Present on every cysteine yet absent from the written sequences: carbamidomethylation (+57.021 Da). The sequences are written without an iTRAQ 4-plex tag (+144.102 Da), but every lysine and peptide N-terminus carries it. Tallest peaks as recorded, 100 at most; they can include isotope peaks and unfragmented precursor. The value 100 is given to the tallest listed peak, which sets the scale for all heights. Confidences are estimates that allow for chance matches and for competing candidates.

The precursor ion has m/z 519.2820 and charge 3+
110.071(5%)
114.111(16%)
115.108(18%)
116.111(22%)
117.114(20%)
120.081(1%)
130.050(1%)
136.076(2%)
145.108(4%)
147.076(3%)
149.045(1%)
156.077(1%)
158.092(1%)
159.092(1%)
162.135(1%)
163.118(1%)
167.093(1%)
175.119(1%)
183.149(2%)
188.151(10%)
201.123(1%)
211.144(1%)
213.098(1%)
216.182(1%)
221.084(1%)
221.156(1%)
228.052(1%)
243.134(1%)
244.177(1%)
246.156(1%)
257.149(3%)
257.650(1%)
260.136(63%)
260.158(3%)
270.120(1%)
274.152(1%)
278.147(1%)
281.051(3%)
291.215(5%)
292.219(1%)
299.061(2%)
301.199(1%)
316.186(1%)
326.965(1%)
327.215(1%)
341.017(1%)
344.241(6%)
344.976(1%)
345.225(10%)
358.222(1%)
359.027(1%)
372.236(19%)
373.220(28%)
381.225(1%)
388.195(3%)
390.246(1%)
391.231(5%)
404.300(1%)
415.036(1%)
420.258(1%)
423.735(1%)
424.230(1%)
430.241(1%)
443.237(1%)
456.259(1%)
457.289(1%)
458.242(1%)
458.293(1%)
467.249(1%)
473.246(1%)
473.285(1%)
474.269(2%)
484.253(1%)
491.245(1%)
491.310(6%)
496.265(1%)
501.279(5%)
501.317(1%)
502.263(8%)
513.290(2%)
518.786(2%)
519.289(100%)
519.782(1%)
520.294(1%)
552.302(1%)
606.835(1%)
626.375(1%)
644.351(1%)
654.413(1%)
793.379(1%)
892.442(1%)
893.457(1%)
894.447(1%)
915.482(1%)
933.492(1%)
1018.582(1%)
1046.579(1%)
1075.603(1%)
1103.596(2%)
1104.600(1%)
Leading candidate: RPDLYGSLGHPLS, probability 0.90
PTMs: only the fixed ones
Precursor mass error: -2.2 ppm
Explained intensity: 24%
Bonds covered: 7 of 12
Measured neutral mass: 1554.824 Da
Fragment matches: 116.11 reporter ion, 117.11 reporter ion, 115.11 reporter ion, 114.11 reporter ion, 110.07 immonium H, 145.11 cleaved tag, 257.15 b(3)^2, 1103.60 b(9), 136.08 immonium Y, 513.29 b(3), 467.25 b(7)^2, 552.30 b(9)^2, 316.19 y(3), 933.49 b(7), 1104.60 b(9) iso1, 1075.60 a(9), 915.48 b(7)-H2O, 626.38 b(4), 458.24 b(7)-H2O^2, 1018.58 a(8), 201.12 y(2)-H2O, 1046.58 b(8), 257.65 b(3)^2 iso1, 496.27 b(3)-NH3, 423.74 b(6)^2

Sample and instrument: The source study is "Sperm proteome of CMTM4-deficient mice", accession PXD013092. Sample species: Mus musculus. Sample details: material: sperm; itraq mix: Cmtm4 knockout and wild type. The peptides result from digestion with trypsin. MS instrument: Q Exactive.